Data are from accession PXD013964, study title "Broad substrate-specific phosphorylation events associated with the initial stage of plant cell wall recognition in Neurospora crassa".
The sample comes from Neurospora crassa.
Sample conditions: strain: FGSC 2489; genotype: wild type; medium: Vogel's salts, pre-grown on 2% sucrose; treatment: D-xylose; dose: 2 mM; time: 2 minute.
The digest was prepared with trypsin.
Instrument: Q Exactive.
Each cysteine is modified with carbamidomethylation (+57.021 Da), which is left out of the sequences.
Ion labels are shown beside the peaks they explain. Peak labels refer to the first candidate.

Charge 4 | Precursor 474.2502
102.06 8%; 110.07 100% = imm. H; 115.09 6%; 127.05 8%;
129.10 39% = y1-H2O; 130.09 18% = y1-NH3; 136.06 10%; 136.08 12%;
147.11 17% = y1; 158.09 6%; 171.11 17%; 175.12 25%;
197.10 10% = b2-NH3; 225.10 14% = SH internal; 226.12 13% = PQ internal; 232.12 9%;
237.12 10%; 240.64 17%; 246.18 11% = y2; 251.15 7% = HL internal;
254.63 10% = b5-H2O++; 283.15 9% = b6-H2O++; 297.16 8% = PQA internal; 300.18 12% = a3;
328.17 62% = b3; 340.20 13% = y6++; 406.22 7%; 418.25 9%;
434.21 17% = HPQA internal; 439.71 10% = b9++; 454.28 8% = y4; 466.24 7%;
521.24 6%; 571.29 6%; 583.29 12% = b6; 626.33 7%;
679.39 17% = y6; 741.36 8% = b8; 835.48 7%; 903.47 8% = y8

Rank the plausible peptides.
{"RGNPTGASHLSHPQAHVK": 0.99}

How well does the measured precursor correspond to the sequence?
The theoretical m/z is 474.2502, which gives an error of 0.0 ppm.